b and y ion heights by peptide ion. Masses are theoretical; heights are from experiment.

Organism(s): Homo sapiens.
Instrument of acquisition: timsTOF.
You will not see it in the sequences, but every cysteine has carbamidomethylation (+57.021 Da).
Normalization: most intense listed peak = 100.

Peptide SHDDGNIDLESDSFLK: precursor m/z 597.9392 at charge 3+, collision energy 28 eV
BEGIN PEAKS
[340.125,54] b3,
[370.154,53] b7++,
[407.265,15] y3,
[413.203,100] y7++,
[427.667,84] b8++,
[455.152,33] b4,
[494.297,34] y4,
[512.174,79] b5,
[527.259,71] y9++,
[592.247,37] b11++,
[609.324,37] y5,
[626.216,70] b6,
[696.356,73] y6,
[739.301,63] b7,
[825.399,32] y7,
[854.328,44] b8,
[938.483,34] y8,
[967.412,41] b9,
[1053.510,23] y9,
[1385.545,31] b13,
[1532.614,18] b14
END PEAKS

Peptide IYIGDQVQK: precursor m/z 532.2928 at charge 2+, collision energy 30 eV
BEGIN PEAKS
[275.171,12] y2,
[277.155,31] b2,
[374.240,22] y3,
[502.298,11] y4,
[562.287,11] b5,
[617.325,12] y5,
[674.347,53] y6,
[690.346,12] b6,
[787.431,100] y7,
[789.414,17] b7,
[950.494,31] y8
END PEAKS

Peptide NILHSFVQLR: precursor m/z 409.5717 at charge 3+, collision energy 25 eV
BEGIN PEAKS
[288.203,28] y2,
[416.262,100] y3,
[443.748,57] y7++,
[478.277,41] b4,
[500.290,52] y8++,
[515.330,69] y4,
[565.309,16] b5,
[662.398,21] y5,
[749.430,64] y6,
[886.489,56] y7
END PEAKS

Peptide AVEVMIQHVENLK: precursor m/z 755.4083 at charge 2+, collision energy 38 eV
BEGIN PEAKS
[300.155,86] b3,
[374.240,49] y3,
[399.224,68] b4,
[503.282,57] y4,
[530.264,74] b5,
[602.351,32] y5,
[643.348,65] b6,
[739.410,100] y6,
[771.407,39] b7,
[867.468,64] y7,
[908.466,24] b8,
[980.552,25] y8,
[1007.534,29] b9,
[1111.593,46] y9,
[1136.577,49] b10,
[1210.661,94] y10,
[1250.620,21] b11,
[1339.704,24] y11,
[1363.704,21] b12
END PEAKS

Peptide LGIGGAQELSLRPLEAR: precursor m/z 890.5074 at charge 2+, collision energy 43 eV
BEGIN PEAKS
[246.156,87] y2,
[597.336,83] b7,
[726.378,100] b8,
[741.437,52] y6,
[839.462,51] b9,
[1054.637,74] y9,
[1195.679,60] b12
END PEAKS

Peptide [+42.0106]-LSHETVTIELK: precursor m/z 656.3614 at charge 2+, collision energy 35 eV
BEGIN PEAKS
[243.134,35] b2,
[260.197,32] y2,
[380.193,30] b3,
[389.239,29] y3,
[502.324,22] y4,
[509.235,84] b4,
[603.371,27] y5,
[610.283,37] b5,
[702.440,16] y6,
[709.352,71] b6,
[803.487,14] y7,
[810.399,100] b7,
[923.483,14] b8,
[932.530,27] y8,
[1052.526,40] b9,
[1069.589,27] y9,
[1156.621,17] y10,
[1165.610,21] b10
END PEAKS

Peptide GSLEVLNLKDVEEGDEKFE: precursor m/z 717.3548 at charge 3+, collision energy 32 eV
BEGIN PEAKS
[334.150,50] y5++,
[387.187,40] b4,
[423.224,59] y3,
[486.256,51] b5,
[491.704,38] y8++,
[552.266,80] y4,
[599.340,52] b6,
[649.354,35] b12++,
[662.799,65] y11++,
[667.293,19] y5,
[719.341,44] y12++,
[724.315,78] y6,
[776.362,48] y13++,
[832.904,33] y14++,
[853.357,36] y7,
[864.420,45] b16++,
[882.439,47] y15++,
[946.960,100] y16++,
[982.400,44] y8,
[1002.002,36] b18++,
[1003.502,34] y17++,
[1069.589,49] b10,
[1081.468,35] y9,
[1168.657,20] b11,
[1196.495,20] y10
END PEAKS

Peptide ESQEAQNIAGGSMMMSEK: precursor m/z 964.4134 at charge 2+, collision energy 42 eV
BEGIN PEAKS
[345.140,38] b3,
[363.187,65] y3,
[494.228,61] y4,
[545.220,49] b5,
[625.268,86] y5,
[673.279,32] b6,
[787.322,60] b7,
[900.362,42] y8,
[900.406,100] b8,
[957.384,58] y9,
[971.443,40] b9,
[1028.421,65] y10,
[1255.548,57] y12,
[1383.607,75] y13
END PEAKS

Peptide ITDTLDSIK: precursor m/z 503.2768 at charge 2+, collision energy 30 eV
BEGIN PEAKS
[260.197,80] y2,
[347.229,92] y3,
[462.256,56] y4,
[544.298,100] b5,
[746.357,31] b7,
[791.415,40] y7,
[859.441,39] b8,
[892.462,50] y8
END PEAKS

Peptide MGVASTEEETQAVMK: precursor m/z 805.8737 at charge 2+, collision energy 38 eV
BEGIN PEAKS
[278.153,59] y2,
[288.138,70] b3,
[359.175,45] b4,
[377.222,100] y3,
[446.207,68] b5,
[448.259,20] y4,
[547.254,44] b6,
[576.317,25] y5,
[676.297,68] b7,
[677.365,33] y6,
[805.340,77] b8,
[806.408,65] y7,
[934.382,18] b9,
[935.450,28] y8,
[1035.430,29] b10,
[1064.493,49] y9,
[1163.489,22] b11,
[1165.541,32] y10,
[1234.526,42] b12,
[1252.573,46] y11,
[1323.610,36] y12,
[1333.594,20] b13
END PEAKS

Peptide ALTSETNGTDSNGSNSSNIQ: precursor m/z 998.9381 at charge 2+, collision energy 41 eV
BEGIN PEAKS
[260.160,39] y2,
[373.208,43] b4,
[374.203,49] y3,
[461.235,52] y4,
[502.251,23] b5,
[548.267,60] y5,
[603.298,43] b6,
[662.310,100] y6,
[717.341,55] b7,
[749.342,25] y7,
[774.363,27] b8,
[806.364,25] y8,
[875.411,26] b9,
[920.407,15] y9,
[990.437,41] b10,
[1007.439,25] y10,
[1077.469,15] b11,
[1122.466,20] y11,
[1191.512,34] b12,
[1223.513,27] y12,
[1280.535,24] y13,
[1335.566,20] b14,
[1495.625,32] y15,
[1536.641,15] b16,
[1623.673,31] b17
END PEAKS

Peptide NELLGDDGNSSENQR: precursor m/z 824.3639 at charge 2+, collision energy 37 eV
BEGIN PEAKS
[244.093,41] b2,
[357.177,100] b3,
[417.220,11] y3,
[470.261,34] b4,
[527.282,17] b5,
[546.263,14] y4,
[633.295,17] y5,
[642.309,30] b6,
[720.327,12] y6,
[757.336,33] b7,
[834.370,56] y7,
[891.391,25] y8,
[928.401,26] b9,
[1006.418,21] y9,
[1015.433,14] b10,
[1121.445,14] y10,
[1178.467,57] y11,
[1231.507,12] b12,
[1291.551,39] y12,
[1404.635,17] y13
END PEAKS